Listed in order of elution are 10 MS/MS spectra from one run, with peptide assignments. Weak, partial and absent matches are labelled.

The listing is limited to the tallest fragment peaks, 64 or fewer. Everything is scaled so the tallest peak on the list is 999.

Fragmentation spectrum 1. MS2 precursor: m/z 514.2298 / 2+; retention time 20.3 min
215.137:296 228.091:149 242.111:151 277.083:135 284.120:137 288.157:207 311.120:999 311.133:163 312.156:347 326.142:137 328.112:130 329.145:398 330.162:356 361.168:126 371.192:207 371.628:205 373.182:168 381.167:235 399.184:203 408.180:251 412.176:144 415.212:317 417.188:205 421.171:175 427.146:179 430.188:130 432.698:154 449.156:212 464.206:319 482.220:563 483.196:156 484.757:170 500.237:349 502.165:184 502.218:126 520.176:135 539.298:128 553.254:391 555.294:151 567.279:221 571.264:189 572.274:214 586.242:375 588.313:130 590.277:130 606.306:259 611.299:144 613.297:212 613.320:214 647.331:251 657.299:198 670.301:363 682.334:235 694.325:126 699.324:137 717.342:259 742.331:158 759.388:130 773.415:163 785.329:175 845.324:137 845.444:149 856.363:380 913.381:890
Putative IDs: {"ELSSTAQYE": "40%"}
What each peak is: 311.12 y(2), 330.16 b(3), 500.24 b(5)-H2O, 312.16 b(3)-H2O, 215.14 a(2), 717.34 b(7), 288.16 int LSS, 399.18 b(4)-H2O, 571.26 b(6)-H2O, 421.17 y(3)-H2O, 785.33 y(7), 699.32 b(7)-H2O

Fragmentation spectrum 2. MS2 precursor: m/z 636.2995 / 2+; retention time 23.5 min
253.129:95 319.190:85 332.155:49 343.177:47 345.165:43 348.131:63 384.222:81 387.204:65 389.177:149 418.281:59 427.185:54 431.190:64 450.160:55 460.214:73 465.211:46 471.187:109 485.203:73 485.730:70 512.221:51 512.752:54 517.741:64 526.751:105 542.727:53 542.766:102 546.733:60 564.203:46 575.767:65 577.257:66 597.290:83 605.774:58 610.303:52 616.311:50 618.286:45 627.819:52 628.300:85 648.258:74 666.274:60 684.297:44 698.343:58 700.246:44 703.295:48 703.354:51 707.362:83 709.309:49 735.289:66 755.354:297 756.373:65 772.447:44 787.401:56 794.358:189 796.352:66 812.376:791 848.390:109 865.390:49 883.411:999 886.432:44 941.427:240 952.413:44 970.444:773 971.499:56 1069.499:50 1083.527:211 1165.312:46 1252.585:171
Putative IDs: {"GMLSAGGTDYTAK": "99%"}
What each peak is: 883.41 y(9), 812.38 y(8), 970.44 y(10), 755.35 y(7), 1083.53 y(11), 794.36 y(8)-H2O, 597.29 y(5), 485.73 y(10)²⁺

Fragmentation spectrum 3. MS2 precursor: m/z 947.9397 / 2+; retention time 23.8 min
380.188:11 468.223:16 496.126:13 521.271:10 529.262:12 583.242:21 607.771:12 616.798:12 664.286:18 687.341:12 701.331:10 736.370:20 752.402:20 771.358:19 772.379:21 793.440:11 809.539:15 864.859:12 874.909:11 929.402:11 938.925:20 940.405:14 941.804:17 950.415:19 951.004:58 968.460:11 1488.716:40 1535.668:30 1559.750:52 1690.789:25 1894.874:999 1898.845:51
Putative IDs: {"GEATHSGQVVHQAVSAMGE": "85%"}
What each peak is: 1559.75 b(16), 1488.72 b(15), 1690.79 b(17), 583.24 b(6), 938.93 parent-H2O²⁺, 771.36 b(16)-H2O²⁺, 664.29 y(7), 607.77 b(12)-NH3²⁺, 929.40 y(9), 701.33 b(14)²⁺

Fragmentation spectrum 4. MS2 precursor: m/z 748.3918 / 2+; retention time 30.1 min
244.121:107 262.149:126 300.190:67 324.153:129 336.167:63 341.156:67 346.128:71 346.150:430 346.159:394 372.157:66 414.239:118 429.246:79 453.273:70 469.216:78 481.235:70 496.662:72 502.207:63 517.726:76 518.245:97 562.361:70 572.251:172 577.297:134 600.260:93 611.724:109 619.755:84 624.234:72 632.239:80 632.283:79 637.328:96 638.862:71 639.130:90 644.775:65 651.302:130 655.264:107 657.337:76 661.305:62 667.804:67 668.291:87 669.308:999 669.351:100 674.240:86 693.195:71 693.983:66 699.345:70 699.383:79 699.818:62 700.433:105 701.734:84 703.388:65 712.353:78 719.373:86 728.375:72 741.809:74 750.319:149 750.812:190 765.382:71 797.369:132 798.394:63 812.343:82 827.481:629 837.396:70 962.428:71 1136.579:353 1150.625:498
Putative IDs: {"KPGAVFVQPPEPTE": "75%"}
What each peak is: 669.31 y(6), 827.48 b(8), 1150.63 b(11), 346.16 y(3), 572.25 y(5), 797.37 y(7), 651.30 y(6)-H2O, 324.15 int PPE, 414.24 b(8)²⁺, 453.27 b(5)

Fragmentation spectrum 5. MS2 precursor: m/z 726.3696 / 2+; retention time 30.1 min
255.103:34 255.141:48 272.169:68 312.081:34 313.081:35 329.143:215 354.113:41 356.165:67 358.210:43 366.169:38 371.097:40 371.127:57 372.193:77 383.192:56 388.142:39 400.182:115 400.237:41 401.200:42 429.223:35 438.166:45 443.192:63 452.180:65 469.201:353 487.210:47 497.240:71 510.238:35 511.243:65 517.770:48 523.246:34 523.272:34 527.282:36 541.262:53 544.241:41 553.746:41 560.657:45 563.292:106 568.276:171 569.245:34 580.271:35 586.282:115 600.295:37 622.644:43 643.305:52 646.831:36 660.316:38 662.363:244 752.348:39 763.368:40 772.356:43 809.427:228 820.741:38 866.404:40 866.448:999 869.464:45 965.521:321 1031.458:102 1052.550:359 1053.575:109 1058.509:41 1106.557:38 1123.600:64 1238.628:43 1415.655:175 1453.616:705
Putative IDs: {"VDNASVGFVYQPR": "99%"}
What each peak is: 866.45 y(7), 1052.55 y(9), 469.20 b(5)-H2O, 965.52 y(8), 662.36 y(5), 809.43 y(6), 329.14 b(3), 568.28 b(6)-H2O, 400.18 b(4), 586.28 b(6), 563.29 y(4), 272.17 y(2), 1123.60 y(10), 643.31 b(7), 255.14 y(2)-NH3, 517.77 y(9)-H2O²⁺, 487.21 b(5), 772.36 b(8)-H2O, 400.24 y(3), 1106.56 y(10)-NH3, 569.25 b(6)-NH3

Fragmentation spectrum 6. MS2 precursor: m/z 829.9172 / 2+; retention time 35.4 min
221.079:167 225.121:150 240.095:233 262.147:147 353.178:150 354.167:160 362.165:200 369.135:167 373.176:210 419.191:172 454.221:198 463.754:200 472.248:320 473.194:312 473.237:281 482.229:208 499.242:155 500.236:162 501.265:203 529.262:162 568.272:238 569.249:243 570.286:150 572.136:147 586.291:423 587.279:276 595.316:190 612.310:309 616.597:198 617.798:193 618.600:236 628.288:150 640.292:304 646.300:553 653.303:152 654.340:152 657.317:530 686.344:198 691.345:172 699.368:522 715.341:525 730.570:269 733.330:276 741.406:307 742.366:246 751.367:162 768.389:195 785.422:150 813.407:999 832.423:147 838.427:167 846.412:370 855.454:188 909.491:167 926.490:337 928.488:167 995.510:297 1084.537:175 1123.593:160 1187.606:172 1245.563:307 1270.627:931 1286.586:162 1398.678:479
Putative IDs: {"VSGLDGQGVLSQEQIE": "99%"}
What each peak is: 813.41 b(9), 1270.63 b(13), 646.30 y(5), 657.32 b(7), 1398.68 b(14), 846.41 y(7), 926.49 b(10), 472.25 b(5), 473.19 int SQEQ, 640.29 b(7)-NH3, 995.51 b(11)-H2O, 733.33 y(6), 501.27 a(6), 454.22 b(5)-H2O, 1187.61 y(11), 500.24 y(4)-H2O, 529.26 b(6), 1123.59 b(12)-H2O, 628.29 y(5)-H2O

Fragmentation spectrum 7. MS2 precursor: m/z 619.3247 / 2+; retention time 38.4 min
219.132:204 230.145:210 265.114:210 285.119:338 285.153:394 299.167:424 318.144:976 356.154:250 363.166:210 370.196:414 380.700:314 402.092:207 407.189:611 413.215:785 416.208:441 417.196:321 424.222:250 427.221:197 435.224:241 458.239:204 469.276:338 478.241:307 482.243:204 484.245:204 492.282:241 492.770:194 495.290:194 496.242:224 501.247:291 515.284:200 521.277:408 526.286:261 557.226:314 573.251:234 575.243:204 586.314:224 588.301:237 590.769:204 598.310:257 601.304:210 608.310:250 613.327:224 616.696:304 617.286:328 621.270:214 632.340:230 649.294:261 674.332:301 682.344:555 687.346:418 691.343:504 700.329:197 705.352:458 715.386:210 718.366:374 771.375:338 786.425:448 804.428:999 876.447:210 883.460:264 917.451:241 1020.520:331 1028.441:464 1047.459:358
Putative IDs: {"ATYAINAVQSSL": "90%"}
What each peak is: 804.43 b(8), 318.14 b(3)-H2O, 413.22 int NAVQ, 407.19 b(4), 705.35 b(7), 416.21 y(4)-H2O, 299.17 int AIN, 687.35 b(7)-H2O, 285.15 int NAV, 718.37 y(7), 617.29 b(6)-NH3, 417.20 y(4)-NH3, 586.31 y(6)-H2O, 219.13 y(2), 515.28 y(5)-H2O

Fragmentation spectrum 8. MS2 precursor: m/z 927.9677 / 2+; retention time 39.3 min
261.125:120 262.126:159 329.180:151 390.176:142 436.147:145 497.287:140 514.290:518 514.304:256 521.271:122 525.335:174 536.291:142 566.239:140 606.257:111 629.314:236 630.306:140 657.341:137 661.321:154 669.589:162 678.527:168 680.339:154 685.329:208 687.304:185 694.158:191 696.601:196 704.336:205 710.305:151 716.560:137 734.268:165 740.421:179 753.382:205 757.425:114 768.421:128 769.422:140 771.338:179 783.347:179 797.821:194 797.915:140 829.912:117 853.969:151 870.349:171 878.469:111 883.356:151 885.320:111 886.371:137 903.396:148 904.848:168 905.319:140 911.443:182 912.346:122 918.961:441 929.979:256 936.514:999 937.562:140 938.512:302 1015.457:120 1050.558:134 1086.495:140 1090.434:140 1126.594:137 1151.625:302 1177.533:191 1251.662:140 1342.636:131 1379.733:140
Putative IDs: {"QNFSQVTNPPIDPLRE": "80%"}
What each peak is: 936.51 y(8), 918.96 parent-H2O²⁺, 514.30 y(4), 704.34 b(6), 687.30 b(6)-NH3, 329.18 int QVT, 390.18 b(3), 797.92 y(14)-H2O²⁺, 1050.56 y(9)

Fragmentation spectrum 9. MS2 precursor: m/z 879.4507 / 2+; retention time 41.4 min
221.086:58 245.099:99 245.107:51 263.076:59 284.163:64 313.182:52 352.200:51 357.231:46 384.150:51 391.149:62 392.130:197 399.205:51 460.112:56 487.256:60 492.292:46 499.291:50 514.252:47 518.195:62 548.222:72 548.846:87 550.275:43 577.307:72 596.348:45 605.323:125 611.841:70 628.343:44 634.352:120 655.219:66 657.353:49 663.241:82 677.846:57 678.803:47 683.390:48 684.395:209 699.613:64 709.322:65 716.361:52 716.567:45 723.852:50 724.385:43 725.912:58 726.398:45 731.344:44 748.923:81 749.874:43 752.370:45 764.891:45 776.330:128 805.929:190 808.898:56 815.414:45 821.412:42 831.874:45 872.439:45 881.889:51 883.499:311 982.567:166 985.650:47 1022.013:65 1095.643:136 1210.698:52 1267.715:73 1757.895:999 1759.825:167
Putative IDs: {"LGVKPGMTVVIDGVEDE": "99%"}
What each peak is: 1757.90 parent, 883.50 b(9), 392.13 y(3), 805.93 b(16)²⁺, 982.57 b(10), 1095.64 b(11), 776.33 y(7), 634.35 b(13)²⁺, 663.24 y(6), 1267.72 b(13), 548.22 y(5), 1210.70 b(12), 683.39 b(7)

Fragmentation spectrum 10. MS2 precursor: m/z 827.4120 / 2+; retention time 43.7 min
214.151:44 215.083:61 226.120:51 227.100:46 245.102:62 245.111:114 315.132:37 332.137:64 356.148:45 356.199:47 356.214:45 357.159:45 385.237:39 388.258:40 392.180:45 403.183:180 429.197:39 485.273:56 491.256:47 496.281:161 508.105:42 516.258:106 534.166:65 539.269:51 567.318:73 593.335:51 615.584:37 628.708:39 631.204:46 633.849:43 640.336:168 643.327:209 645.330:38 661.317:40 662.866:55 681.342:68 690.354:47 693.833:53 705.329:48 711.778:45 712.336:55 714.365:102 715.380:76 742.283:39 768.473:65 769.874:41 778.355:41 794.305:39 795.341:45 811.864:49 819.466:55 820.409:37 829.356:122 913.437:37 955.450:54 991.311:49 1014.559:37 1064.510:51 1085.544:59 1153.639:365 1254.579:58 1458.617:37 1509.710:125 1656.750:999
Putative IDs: {"TLVAVDDPEAPVALDE": "55%"}
What each peak is: 643.33 y(6), 714.37 b(7), 385.24 b(4), 429.20 y(4)-H2O

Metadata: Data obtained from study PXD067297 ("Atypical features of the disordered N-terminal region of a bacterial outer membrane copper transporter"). The sample analysed here came from Caulobacter vibrioides NA1000. Sample details: strain: NA1000; medium: PYE. The digesting enzyme was trypsin. Data acquired on timsTOF Pro.